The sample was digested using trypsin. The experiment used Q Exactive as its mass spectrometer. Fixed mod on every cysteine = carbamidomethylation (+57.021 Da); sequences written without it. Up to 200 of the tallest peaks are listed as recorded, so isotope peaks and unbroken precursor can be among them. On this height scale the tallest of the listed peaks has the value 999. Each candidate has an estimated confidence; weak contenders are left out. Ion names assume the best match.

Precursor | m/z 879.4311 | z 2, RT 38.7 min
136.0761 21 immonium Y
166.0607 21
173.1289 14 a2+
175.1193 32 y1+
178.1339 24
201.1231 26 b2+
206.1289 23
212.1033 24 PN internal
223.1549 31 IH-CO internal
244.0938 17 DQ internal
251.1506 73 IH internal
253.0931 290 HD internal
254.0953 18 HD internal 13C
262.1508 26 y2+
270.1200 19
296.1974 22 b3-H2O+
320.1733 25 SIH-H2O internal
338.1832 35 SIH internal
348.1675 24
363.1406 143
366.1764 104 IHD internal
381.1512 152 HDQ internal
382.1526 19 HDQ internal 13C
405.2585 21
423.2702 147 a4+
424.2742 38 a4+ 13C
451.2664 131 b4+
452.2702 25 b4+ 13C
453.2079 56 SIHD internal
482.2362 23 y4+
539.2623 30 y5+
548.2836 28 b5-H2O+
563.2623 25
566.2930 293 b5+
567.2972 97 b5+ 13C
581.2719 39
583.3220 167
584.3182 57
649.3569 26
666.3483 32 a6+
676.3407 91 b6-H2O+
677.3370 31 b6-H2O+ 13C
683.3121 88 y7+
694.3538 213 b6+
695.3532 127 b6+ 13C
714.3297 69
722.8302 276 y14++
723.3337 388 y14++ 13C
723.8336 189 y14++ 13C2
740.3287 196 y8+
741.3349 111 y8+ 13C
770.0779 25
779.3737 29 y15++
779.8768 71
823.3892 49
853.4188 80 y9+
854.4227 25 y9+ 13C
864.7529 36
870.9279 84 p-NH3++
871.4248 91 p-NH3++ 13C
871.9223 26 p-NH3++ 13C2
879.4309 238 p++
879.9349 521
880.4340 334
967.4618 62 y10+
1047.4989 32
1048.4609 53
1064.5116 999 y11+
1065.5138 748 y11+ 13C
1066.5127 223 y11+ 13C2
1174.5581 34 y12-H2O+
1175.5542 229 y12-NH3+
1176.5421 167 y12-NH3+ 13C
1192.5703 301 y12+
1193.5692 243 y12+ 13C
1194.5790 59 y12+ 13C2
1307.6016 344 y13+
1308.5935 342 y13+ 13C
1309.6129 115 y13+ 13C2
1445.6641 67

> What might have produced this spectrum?
LSIHDQPNLGGSGGYSR - secure, 99%

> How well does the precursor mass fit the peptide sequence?
Against the calculated m/z of 879.4319, the error is -0.9 ppm.